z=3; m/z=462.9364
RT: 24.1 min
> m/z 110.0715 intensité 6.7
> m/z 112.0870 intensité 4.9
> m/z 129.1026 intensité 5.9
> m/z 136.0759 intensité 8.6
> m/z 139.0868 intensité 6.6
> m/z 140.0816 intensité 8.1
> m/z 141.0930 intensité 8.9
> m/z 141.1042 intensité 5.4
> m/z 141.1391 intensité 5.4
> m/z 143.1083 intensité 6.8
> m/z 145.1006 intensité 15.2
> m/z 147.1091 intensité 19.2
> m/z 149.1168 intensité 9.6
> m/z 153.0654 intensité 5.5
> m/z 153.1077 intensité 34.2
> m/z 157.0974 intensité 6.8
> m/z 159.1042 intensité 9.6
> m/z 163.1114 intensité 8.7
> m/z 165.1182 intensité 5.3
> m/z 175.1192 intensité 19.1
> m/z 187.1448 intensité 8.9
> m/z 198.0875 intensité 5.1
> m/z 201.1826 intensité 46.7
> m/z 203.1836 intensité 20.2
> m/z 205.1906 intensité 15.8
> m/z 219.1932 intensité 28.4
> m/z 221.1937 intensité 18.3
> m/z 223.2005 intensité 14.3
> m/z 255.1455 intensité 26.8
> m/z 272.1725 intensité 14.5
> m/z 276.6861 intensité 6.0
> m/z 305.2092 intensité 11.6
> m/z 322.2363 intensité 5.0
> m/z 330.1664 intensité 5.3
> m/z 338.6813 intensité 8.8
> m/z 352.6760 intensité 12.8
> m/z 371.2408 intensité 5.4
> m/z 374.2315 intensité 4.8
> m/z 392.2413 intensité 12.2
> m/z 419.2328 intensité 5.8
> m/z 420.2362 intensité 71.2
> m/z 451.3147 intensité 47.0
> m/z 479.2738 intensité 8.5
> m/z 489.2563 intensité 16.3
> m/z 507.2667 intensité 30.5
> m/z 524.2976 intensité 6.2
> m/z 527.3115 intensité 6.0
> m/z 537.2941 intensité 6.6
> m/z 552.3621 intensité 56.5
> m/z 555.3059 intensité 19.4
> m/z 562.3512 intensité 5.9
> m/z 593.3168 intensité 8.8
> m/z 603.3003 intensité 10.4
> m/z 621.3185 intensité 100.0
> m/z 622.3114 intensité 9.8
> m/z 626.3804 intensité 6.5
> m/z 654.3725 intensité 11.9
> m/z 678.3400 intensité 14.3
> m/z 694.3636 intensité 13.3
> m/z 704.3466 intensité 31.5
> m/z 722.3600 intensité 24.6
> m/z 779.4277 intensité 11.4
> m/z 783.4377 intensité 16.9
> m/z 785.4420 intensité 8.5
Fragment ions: 451.31 y(1) +K[+304.2054], 552.36 y(2) +T, 276.69 y(2)++, 420.24 b(1) +[+304.2054]-D, 507.27 b(2) +S, 621.32 b(3) +N, 722.36 b(4) +T, 489.26 b(2)-H2O, 603.30 b(3)-H2O, 704.35 b(4)-H2O, 392.24 a(1), 479.27 a(2), 593.32 a(3), 694.36 a(4), 305.21 tag ion
Matches:
1) [+304.2054]-DSNTLTK[+304.2054]: 99%
PTMs: an iTRAQ 8-plex tag on the N-terminus and an iTRAQ 8-plex tag on K7 | Share of listed intensity explained: 44% | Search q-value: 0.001 | Order not fixed by the main ion series: none

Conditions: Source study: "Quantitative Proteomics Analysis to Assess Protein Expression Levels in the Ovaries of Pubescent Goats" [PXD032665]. Sample from Capra hircus. Protease for the digest: trypsin. The experiment used Q Exactive HF as its mass spectrometer.